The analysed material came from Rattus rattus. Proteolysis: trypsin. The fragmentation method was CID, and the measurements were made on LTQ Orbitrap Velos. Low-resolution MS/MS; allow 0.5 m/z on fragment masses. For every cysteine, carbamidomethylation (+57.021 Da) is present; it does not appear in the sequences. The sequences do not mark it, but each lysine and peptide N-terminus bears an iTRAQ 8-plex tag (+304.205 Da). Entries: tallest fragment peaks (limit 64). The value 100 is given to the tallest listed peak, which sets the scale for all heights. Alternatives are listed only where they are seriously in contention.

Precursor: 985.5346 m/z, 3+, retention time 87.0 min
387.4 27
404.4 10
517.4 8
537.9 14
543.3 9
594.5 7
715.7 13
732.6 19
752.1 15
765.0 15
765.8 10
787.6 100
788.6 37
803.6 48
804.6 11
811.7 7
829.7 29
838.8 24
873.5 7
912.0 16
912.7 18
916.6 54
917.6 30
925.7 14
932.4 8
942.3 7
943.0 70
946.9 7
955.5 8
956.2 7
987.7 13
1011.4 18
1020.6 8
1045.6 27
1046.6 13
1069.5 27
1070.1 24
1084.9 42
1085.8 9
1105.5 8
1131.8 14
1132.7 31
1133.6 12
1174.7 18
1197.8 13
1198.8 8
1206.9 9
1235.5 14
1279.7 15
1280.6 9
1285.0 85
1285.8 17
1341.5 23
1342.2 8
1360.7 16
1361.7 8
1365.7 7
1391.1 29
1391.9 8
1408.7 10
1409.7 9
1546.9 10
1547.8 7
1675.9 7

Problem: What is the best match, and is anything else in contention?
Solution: VLSQAPSPLYSVEFSEEPFGVIVR
How sure: very strong
Runners-up: nothing close

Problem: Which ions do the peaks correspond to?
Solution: 387.4 -> y_3 +IVR | 787.6 -> y_7 | 916.6 -> y_8 +E | 1045.6 -> y_9 +E | 1132.7 -> y_10 +S | 1279.7 -> y_11 +F | 1408.7 -> y_12 +E | 404.4 -> b_1 +V | 517.4 -> b_2 +L | 732.6 -> b_4 +SQ | 803.6 -> b_5 +A | 987.7 -> b_7 +PS | 1546.9 -> b_12 | 838.8 -> b_13++ +E | 912.0 -> b_14++ +F | 955.5 -> b_15++ +S | 1206.9 -> b_19++ | 1235.5 -> b_20++ +G | 1285.0 -> b_21++ +V | 1341.5 -> b_22++ +I | 1391.1 -> b_23++ +V | 765.0 -> b_12-H2O++ | 829.7 -> b_13-H2O++ | 1011.4 -> b_16-H2O++ | 1084.9 -> b_17++ or b_8 | 1197.8 -> b_9 or b_19-H2O++ | 788.6 -> y_7 M+1 | 804.6 -> b_5 M+1 | 917.6 -> y_8 M+1 | 1046.6 -> y_9 M+1 | 1133.6 -> y_10 M+1 | 1280.6 -> y_11 M+1 | 1409.7 -> y_12 M+1 | 1547.8 -> b_12 M+1

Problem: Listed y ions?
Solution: y3, y7, y8, y9, y10, y11 and y12.

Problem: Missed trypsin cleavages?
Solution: Zero missed sites.